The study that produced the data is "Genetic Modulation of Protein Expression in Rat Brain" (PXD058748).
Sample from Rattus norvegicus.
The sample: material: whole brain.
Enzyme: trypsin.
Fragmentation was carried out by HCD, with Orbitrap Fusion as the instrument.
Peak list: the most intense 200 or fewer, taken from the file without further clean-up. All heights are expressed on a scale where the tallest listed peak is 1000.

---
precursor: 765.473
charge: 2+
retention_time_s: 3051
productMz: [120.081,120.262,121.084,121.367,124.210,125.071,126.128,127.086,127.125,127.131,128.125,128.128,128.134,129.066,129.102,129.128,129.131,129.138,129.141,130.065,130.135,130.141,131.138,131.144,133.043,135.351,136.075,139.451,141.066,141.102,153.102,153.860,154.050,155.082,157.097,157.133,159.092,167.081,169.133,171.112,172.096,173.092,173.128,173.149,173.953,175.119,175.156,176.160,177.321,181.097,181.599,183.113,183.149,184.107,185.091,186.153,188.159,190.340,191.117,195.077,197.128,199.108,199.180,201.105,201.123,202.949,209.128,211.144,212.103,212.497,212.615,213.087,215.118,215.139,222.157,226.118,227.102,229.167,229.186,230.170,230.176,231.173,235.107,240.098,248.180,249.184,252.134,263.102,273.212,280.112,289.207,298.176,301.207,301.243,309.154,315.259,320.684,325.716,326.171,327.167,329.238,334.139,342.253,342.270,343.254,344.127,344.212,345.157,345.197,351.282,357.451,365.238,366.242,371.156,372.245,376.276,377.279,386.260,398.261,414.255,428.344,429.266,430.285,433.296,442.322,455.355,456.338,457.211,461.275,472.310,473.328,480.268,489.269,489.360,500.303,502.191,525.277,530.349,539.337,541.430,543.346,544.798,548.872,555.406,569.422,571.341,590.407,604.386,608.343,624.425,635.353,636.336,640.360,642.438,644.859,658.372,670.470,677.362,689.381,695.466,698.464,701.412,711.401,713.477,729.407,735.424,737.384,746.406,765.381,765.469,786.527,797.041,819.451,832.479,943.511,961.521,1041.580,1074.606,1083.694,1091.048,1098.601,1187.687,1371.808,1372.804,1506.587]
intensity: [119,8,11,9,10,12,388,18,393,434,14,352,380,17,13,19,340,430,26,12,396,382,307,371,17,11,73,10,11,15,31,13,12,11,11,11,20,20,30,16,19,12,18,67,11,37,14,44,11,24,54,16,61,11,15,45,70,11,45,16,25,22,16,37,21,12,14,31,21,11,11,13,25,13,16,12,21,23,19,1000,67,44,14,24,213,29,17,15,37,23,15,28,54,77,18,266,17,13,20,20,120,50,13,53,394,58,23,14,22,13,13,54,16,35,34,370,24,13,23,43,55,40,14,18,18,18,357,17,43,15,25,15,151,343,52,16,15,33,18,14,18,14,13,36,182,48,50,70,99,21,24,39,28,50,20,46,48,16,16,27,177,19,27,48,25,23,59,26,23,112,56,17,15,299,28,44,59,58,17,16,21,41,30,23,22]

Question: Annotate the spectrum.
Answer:
cleaved tag	230.170
reporter	127.131
reporter	129.138
reporter	130.135
b1	343.254
reporter	127.125
reporter	126.128
reporter	130.141
reporter	128.134
reporter	131.144
y1	376.276
b2	456.338
reporter	128.128
y2	489.360
reporter	129.131
reporter	131.138
y5	832.479
a1	315.259
b3	569.422
b4	698.464
prec^2	765.469
y3	604.386
b7	1041.580
y7	1074.606
internal PMD	344.127
a2	428.344
a4	670.470
cleaved tag isotope	231.173
y6	961.521
y8	1187.687
y6-H2O	943.511
reporter	129.141
y1 isotope	377.279
y4	735.424
reporter	129.128
internal PMDL	457.211
a3	541.430
reporter	128.125

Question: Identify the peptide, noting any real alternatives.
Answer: (tmt)-IILEPMDLK(tmt)
Chance of being right: 99%

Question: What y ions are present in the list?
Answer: y1, y2, y3, y4, y5, y6, y7 and y8.

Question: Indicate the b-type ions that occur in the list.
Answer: b1, b2, b3, b4 and b7.

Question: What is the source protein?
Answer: Protein polybromo-1 (rCG_42310, A6KG07), residues 496 to 504; the same sequence is also encoded elsewhere (other genes: 1).

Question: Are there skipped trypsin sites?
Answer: No missed sites.